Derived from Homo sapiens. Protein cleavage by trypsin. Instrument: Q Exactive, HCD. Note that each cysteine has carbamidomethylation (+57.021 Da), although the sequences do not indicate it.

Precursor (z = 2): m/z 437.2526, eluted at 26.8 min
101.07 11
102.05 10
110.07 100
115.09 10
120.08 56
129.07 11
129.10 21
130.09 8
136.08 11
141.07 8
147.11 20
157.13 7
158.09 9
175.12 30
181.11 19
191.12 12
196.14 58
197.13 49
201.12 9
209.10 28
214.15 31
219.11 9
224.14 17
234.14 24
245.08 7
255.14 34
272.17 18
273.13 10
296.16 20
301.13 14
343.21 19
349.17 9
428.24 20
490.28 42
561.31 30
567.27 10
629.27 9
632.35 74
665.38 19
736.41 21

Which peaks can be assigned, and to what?
y1 +R 175.12 | y2 +P 272.17 | y3 +A 343.21 | y4 +F 490.28 | y5 +A 561.31 | y6 +A 632.35 | y1-NH3 158.09 | y2-NH3 255.14 | b2-H2O 224.14 | b3-NH3 296.16 | a1 101.07 | a2 214.15 | precursor-H2O++ 428.24 | int(AF-CO) 191.12 | int(AF) 219.11 | imm. F 120.08

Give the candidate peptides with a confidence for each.
1. QLAAFAPR (confident)

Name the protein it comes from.
Transmembrane protein 201 (TMEM201, Q5SNT2), residues 134 to 141.

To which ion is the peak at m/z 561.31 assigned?
The ion y5 gives the peak at m/z 561.31; it corresponds to the last 5 residues (AFAPR), charge 1+.